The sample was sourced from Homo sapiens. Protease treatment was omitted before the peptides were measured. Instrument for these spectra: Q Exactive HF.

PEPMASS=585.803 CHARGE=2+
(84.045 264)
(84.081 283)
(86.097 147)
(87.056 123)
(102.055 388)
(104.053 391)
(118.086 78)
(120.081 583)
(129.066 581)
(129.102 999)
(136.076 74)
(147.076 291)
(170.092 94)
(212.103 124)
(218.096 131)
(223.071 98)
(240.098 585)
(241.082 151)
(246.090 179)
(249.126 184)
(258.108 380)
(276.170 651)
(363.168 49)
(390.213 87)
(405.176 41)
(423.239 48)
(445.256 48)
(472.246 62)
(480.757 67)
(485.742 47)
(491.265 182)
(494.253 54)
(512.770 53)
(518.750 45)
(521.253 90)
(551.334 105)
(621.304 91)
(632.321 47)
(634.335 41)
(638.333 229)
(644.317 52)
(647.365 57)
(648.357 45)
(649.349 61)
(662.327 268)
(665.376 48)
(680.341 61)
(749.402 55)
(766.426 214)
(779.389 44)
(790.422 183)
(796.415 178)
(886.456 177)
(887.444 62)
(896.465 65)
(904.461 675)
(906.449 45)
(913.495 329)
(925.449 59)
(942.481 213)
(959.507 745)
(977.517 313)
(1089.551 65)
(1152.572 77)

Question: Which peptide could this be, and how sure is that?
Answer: EQFKFKNMV
Chance of being right: 0.99

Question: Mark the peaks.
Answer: 904.461 b7-H2O, 276.170 FK internal, 240.098 b2-H2O, 120.081 imm(F), 104.053 imm(M), 102.055 a1, 258.108 b2, 913.495 y7, 84.081 imm(K-NH3), 662.327 b5-H2O, 84.045 imm(E-H2O), 638.333 y5, 766.426 y6, 249.126 y2, 790.422 b6-H2O, 491.265 y4, 246.090 NM internal, 241.082 b2-NH3, 218.096 NM-CO internal, 87.056 imm(N), 551.334 FKFK internal, 621.304 y5-NH3, 521.253 FKNM internal, 390.213 FKN internal, 118.086 y1, 896.465 y7-NH3, 680.341 b5, 749.402 y6-NH3, 512.770 y8-NH3^2, 363.168 y3, 423.239 FKF internal, 518.750 b8-NH3^2, 405.176 b3

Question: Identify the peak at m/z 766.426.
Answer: m/z 766.426 corresponds to y6, i.e. the last 6 residues (KFKNMV), charge 1+.

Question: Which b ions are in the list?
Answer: b2, b3 and b5.

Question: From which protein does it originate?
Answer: PSME3-interacting protein (PSME3IP1, Q9GZU8), residues 71 to 79.